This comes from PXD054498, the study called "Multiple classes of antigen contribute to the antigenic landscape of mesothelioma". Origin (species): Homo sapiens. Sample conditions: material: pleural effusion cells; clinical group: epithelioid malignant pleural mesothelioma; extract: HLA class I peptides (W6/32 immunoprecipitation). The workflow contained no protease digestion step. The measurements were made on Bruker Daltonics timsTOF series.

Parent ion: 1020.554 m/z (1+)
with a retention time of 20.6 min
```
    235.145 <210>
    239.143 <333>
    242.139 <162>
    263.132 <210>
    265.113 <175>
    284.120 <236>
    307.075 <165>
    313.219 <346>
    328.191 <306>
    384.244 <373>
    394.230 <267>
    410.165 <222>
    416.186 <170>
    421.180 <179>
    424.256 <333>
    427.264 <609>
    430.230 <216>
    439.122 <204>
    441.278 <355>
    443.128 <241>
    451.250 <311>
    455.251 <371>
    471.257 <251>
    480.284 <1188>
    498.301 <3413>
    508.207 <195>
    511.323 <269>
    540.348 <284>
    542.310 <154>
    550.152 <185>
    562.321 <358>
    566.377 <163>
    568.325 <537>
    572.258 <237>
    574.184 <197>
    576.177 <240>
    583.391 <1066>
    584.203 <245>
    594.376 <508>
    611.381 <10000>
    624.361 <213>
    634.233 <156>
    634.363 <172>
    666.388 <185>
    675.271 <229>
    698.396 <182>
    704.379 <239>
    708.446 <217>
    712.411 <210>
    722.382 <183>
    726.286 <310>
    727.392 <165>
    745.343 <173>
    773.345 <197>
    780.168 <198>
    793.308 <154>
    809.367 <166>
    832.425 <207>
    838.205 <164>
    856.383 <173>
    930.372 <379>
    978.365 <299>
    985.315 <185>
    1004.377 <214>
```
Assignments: y3 +PMY = 410.17 | y6 +KAI = 722.38 | b4 = 427.26 | b5 +A = 498.30 | b6 +I = 611.38 | b7 +P = 708.45 | b5-H2O = 480.28 | a6 = 583.39 | internal-KAI = 313.22 | internal-QKA = 328.19 | internal-QKAI = 441.28
Candidates, best first:
1) AVQKAIPMY | high
PTMs: none
Chemical formula: C47H77N11O12S
Calculated monoisotopic mass: 1019.5474 Da
Intensity explained: 59%
Source protein: V-type proton ATPase subunit E 1 (ATP6V1E1, P36543)
Position in protein: 147-155
Residues the ladder does not order: A1-Q3, M8-Y9